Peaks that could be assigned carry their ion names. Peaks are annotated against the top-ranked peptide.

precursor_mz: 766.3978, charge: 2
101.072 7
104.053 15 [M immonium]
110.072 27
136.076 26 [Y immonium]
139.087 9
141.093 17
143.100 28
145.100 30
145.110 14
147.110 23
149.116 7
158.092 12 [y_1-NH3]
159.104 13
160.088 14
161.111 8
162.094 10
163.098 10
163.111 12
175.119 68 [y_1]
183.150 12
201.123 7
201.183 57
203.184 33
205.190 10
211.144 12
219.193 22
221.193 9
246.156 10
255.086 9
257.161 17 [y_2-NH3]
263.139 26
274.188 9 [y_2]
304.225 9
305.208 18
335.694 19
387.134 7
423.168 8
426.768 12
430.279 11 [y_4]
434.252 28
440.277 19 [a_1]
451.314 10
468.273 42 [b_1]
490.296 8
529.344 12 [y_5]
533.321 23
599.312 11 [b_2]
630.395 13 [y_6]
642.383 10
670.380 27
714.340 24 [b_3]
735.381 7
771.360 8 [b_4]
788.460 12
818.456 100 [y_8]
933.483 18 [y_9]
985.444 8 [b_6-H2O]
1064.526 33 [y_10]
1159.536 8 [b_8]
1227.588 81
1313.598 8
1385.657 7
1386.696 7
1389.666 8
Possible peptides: {"[iTRAQ8plex]-YMDGMTVGVVR": 0.99}
Modifications: an iTRAQ 8-plex tag on the N-terminus; Formula: C59[13C]7H110N17[15N]O19S2; Theoretical neutral mass: 1530.7841 Da; Error: -2.0 ppm; Backbone bonds with an ion: 10 of 10; Species: Homo sapiens; Observed mass: 1530.781 Da; Order not shown by the fragments: none

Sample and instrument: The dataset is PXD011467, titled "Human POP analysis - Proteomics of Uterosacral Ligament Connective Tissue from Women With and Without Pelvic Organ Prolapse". Sample source (organism): Homo sapiens. Sample details: material: uterosacral ligament connective tissue. The protease used was trypsin. Data acquired on Q Exactive.